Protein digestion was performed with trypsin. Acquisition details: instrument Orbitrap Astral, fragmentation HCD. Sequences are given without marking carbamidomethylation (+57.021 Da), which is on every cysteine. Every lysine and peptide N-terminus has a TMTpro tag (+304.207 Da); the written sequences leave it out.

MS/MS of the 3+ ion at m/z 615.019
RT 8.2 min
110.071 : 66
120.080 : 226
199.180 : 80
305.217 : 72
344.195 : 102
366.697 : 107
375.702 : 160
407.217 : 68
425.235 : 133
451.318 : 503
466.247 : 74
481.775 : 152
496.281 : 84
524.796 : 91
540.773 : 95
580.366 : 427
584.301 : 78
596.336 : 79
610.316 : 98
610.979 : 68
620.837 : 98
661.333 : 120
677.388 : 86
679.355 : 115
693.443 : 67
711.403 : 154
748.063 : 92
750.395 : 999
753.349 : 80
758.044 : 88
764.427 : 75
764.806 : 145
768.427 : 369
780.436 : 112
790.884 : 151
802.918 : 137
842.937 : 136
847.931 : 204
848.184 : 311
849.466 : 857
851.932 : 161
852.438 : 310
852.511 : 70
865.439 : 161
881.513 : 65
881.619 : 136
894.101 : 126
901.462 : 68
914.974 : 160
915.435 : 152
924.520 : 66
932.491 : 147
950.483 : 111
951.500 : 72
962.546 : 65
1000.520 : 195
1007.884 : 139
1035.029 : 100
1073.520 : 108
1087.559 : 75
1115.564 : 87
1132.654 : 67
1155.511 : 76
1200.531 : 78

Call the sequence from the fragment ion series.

The precursor ion at m/z 615.019 carries charge 3+, so its neutral mass is 1842.035 Da.

y series read C-terminus first; origin at water plus a proton (19.018):
y1 451.318: +432.300 = K(+304.21)
y2 580.366: +129.048 = E
y3 711.403: +131.037 = M
y4 768.427: +57.024 = G
y5 881.513: +113.086 = L/I
Spacing between the final y ion and MH+: 961.53 = a gap that this step does not resolve

With a proton (1.007) as the starting point, the b ladder from the N-terminus reads:
b(n) 679.355: +678.348 = a gap that this step does not resolve
b(n) 750.395: +71.040 = A
b(n) 849.466: +99.071 = V
b(n) 962.546: +113.080 = L/I
b(n) 1132.654: +170.108 = perhaps A + V, or G + L/I (order unknown)
Final b -> MH+ less water: 692.38 = a gap that this step does not resolve

Putting the steps together: [678.348]AVLLGMEK. This is not a full sequence. Mass does not tell L from I, so L stands for either.

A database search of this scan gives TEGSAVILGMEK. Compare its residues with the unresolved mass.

678.348: (+304.21)-TEGS, 678.351 by calculation
Calculated mass 1842.042 Da; observed 1842.035 Da.

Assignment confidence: 0.99
Fragment assignments: 750.395 = b5; 849.466 = b6; 451.318 = y1; 580.366 = y2; 768.427 = y4; 711.403 = y3; 679.355 = b4; 305.217 = whole tag; 1132.654 = b9; 962.546 = b7; 881.513 = y5